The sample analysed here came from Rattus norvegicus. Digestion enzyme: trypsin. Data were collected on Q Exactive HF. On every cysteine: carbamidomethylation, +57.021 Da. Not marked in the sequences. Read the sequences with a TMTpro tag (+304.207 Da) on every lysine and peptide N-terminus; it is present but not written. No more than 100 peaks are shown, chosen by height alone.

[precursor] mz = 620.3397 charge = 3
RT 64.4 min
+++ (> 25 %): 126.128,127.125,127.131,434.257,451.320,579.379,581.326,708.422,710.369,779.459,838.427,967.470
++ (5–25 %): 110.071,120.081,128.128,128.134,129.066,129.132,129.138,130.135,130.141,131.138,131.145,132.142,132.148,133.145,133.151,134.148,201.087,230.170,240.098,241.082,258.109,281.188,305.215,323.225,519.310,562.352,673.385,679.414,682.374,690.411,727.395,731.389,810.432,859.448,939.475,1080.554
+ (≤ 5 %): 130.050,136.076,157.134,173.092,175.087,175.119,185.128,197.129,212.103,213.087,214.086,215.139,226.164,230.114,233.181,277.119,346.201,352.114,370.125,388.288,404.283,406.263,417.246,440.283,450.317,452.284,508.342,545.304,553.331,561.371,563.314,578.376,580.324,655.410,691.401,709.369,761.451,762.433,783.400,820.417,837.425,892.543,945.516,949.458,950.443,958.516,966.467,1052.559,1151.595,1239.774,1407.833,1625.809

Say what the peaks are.
imm(F) 120.081, reporter 126.128, reporter 127.125, reporter 127.131, reporter 128.128, reporter 128.134, reporter 129.132, reporter 129.138, reporter 130.135, reporter 130.141, reporter 131.138, reporter 131.145, reporter 132.142, reporter 132.148, reporter 133.145, reporter 133.151, reporter 134.148, int LA-CO 157.134, int AE-CO 173.092, int LA 185.128, int AE 201.087, y1^2 226.164, int EQ-CO 230.114, int EQ-H2O 240.098, int EQ 258.109, int FE 277.119, intact tag 305.215, y3-NH3^2 346.201, a1 406.263, b1 434.257, y1 451.320, a2 553.331, y2-H2O 561.371, y2-NH3 562.352, b2-H2O 563.314, y2 579.379, b2 581.326, a3 682.374, y3-H2O 690.411, y3-NH3 691.401, y3 708.422, b3 710.369, y4-H2O 761.451, y4-NH3 762.433, y4 779.459, a4 810.432, b4-H2O 820.417, b4 838.427, y5 892.543, a5 939.475, b5-H2O 949.458, b5-NH3 950.443, b5 967.470, a6 1052.559, b6 1080.554, b7 1151.595

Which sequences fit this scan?
EFEQELAEQK
Conf.: firm
Lower-ranked matches: n/a

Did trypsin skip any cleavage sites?
The peptide contains none.